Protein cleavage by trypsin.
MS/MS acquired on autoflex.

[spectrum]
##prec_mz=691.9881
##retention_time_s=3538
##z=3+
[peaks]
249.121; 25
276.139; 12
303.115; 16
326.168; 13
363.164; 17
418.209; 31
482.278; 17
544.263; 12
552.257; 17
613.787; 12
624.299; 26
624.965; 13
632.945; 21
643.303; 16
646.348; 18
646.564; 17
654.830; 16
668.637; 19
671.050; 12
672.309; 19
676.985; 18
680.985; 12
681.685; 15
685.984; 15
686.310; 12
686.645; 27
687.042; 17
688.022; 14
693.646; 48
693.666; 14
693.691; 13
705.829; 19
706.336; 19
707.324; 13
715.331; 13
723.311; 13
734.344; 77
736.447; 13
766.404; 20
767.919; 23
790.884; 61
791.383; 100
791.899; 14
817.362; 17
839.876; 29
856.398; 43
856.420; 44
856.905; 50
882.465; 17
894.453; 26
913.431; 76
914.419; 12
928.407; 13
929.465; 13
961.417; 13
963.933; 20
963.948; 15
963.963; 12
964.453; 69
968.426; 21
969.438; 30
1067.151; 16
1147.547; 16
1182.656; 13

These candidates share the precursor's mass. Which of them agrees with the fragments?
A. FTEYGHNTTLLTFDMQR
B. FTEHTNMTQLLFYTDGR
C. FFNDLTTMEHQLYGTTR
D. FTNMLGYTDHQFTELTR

Answer: D
The counts of b and y ions that match are 3 for A, 3 for B, 1 for C and 11 for D.

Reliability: 99%
Annotation:
m/z 249.121: b2
m/z 363.164: b3
m/z 624.299: y10^2+
m/z 685.984: p-H2O^3+
m/z 686.310: p-NH3^3+
m/z 686.645: p-NH3^3+ isotope
m/z 705.829: y11^2+
m/z 706.336: y11^2+ isotope
m/z 734.344: y12^2+
m/z 766.404: y6
m/z 790.884: y13^2+
m/z 791.383: y13^2+ isotope
m/z 856.398: y14^2+
m/z 856.905: y14^2+ isotope
m/z 894.453: y7
m/z 913.431: y15^2+
m/z 928.407: b8
m/z 963.948: y16^2+